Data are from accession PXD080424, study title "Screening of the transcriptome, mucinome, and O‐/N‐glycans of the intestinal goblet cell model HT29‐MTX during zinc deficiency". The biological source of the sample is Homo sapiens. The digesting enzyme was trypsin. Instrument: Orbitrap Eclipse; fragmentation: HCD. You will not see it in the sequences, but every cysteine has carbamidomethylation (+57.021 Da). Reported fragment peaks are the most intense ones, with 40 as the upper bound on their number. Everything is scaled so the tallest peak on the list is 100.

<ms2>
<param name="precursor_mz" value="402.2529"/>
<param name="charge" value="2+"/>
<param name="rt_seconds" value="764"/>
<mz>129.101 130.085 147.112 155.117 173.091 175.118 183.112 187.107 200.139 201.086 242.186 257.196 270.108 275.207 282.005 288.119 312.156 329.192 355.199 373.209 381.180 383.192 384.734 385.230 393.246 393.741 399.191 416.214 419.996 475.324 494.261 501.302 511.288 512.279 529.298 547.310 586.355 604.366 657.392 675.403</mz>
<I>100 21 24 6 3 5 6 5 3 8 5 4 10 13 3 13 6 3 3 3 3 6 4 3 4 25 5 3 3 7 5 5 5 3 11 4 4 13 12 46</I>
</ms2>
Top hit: KAESLKK
Posterior probability: 99%
Modified residues: none; Chemical formula: C35H66N10O11; Calculated mass: 802.4913 Da; Precursor mass error: -0.0 ppm; Source protein: Alanine--tRNA ligase, cytoplasmic (AARS1, P49588); Protein positions: 766-772; Taxon: Homo sapiens; Order taken from the database: none
Assignments: y1-H2O at 129.10, y6 at 675.40, precursor-NH3++ at 393.74, y1 at 147.11, y1-NH3 at 130.09, y2 at 275.21, int(AES) at 288.12, y5 at 604.37, b6 at 657.39, b5 at 529.30, int(AES-H2O) at 270.11, int(AE) at 201.09, y4 at 475.32, b3-NH3 at 312.16, b2-NH3 at 183.11, a5 at 501.30, int(LK) at 242.19, b4-NH3 at 399.19, b5-H2O at 511.29, precursor-H2O++ at 393.25, y5-H2O at 586.36, y2-H2O at 257.20, b2 at 200.14, int(AE-CO) at 173.09, b4 at 416.21